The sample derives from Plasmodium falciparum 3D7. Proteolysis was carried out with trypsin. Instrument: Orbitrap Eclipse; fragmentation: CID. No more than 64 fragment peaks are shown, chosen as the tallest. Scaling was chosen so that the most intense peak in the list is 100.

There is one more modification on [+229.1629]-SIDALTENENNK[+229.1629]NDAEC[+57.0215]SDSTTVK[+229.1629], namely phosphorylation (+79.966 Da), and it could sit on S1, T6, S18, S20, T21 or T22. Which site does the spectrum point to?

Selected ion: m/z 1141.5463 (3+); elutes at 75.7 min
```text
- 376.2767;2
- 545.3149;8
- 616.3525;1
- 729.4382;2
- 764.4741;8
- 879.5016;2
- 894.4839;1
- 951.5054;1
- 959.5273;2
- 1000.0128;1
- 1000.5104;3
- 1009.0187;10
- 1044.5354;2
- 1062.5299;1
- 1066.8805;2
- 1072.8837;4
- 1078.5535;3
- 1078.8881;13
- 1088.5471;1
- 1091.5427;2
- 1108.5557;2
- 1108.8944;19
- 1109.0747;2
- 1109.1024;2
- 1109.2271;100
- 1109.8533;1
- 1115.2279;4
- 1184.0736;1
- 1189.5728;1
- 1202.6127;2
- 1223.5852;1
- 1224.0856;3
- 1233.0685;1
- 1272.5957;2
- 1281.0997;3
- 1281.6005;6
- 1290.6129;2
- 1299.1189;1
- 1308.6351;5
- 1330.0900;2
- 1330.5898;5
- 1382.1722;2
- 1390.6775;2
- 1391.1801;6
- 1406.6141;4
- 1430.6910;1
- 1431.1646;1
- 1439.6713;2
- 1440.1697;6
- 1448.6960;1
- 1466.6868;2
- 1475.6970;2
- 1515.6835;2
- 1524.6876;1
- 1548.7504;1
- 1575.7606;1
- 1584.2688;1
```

The modification lies on S18, hence [+229.1629]-SIDALTENENNK[+229.1629]NDAEC[+57.0215]S[+79.9663]DSTTVK[+229.1629]. Ion(s) y5 at 764.4741, y6 at 879.5016 and b19^2 at 1330.0900: match for S18, no match for S20. S18 accounts for y5 at 764.4741, y6 at 879.5016 and b19^2 at 1330.0900, which T21 cannot do. Judged by y5 at 764.4741, y6 at 879.5016 and b19^2 at 1330.0900, the fit is to S18 and not to T22.

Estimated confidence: almost certain
Annotated peaks:
* 376.2767 = y1
* 545.3149 = b3
* 616.3525 = b4
* 729.4382 = b5
* 764.4741 = y5
* 879.5016 = y6
* 894.4839 = b12^2
* 951.5054 = b13^2
* 959.5273 = b7
* 1000.0128 = b14-H2O^2
* 1000.5104 = b14-NH3^2
* 1009.0187 = b14^2
* 1044.5354 = b15^2
* 1108.5557 = y8-H3PO4
* 1108.8944 = prec-H3PO4^3
* 1202.6127 = b9
* 1223.5852 = b18-H3PO4^2
* 1224.0856 = b18-H3PO4^2 13C
* 1281.0997 = b19-H3PO4^2
* 1281.6005 = b19-H3PO4^2 13C
* 1308.6351 = y10-H3PO4
* 1330.0900 = b19^2
* 1330.5898 = b19^2 13C
* 1390.6775 = y21-H3PO4^2
* 1391.1801 = y21-H3PO4^2 13C
* 1406.6141 = y10
* 1430.6910 = b11
* 1431.1646 = y21-NH3^2
* 1439.6713 = y21^2
* 1440.1697 = y21^2 13C
* 1515.6835 = b23-NH3^2